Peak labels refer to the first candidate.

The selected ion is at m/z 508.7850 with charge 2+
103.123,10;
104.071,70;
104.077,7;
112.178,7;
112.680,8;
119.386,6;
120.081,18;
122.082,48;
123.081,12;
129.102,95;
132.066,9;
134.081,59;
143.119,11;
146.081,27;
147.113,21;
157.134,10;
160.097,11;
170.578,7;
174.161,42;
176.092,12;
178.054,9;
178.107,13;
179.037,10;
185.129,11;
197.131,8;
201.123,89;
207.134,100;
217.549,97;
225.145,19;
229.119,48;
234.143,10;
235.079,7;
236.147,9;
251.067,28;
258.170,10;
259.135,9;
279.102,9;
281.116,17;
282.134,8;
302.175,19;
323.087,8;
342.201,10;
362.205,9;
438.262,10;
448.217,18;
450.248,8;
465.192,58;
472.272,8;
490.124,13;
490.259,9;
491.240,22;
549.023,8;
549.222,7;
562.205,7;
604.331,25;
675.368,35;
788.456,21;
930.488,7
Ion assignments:
- y1-H2O, 129.10
- y1, 147.11
- a2, 201.12
- b2, 229.12
- y2, 234.14
- b3, 342.20
- y3, 362.21
- y4, 491.24
- y5, 604.33
- y6, 675.37
- y7, 788.46
First choice: DLLALEQSK
Certainty: 99%
PTMs: none; Formula: C44H77N11O16; Monoisotopic mass: 1015.5550 Da; Precursor mass error: +0.5 ppm; Backbone bonds with an ion: 7 of 8; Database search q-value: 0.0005; Organism: Homo sapiens; Neutral mass: 1015.555 Da

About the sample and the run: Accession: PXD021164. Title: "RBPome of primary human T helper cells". The sample was obtained from Homo sapiens. UV crosslinking, oligo-dT capture, RNase A elution, acetone precipitation, urea denaturation, reduction/alkylation, Lys-C/trypsin digestion, C18 StageTip; EASY-nLC 1000, 50 cm C18 column, 100-min gradient, Q Exactive HF-X, DDA top 12 HCD, positive mode. Protease: trypsin. The technique used to fragment the peptides was HCD.